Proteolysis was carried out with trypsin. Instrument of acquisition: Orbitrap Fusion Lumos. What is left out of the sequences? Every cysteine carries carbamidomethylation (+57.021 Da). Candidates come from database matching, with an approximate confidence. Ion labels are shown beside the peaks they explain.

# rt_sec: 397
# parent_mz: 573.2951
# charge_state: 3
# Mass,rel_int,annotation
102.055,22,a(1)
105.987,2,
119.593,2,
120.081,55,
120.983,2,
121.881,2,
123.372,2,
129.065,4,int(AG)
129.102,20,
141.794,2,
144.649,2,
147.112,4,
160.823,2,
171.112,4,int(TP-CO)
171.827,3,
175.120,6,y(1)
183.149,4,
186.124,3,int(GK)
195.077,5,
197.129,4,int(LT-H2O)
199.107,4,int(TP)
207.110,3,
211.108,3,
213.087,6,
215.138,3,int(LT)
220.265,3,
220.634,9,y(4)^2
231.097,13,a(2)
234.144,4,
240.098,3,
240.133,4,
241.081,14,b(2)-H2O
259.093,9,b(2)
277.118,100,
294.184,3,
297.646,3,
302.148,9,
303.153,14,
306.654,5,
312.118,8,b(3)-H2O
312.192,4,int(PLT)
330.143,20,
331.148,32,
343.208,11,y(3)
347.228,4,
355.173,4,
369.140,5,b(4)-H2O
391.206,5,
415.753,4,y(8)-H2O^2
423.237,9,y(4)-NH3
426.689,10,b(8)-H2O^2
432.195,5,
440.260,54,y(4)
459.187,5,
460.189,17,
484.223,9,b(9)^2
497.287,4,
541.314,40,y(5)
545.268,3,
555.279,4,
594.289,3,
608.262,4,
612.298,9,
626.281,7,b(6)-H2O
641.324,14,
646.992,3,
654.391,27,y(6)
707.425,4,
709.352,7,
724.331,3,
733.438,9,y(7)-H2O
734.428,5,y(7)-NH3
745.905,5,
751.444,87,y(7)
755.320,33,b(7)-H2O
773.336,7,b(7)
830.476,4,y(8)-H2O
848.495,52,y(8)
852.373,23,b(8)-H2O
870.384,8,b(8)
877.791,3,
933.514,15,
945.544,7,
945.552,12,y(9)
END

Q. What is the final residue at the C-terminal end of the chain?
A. Arginine, symbol R.

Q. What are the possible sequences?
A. EEAGKEEPPPLTPPAR - confident

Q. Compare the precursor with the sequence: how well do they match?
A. Referenced to the computed m/z of 573.2967, the error is -2.8 ppm.

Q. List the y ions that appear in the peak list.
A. y1, y3, y4, y5, y6, y7, y8 and y9.

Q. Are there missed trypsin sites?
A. 1 left uncut: after K5.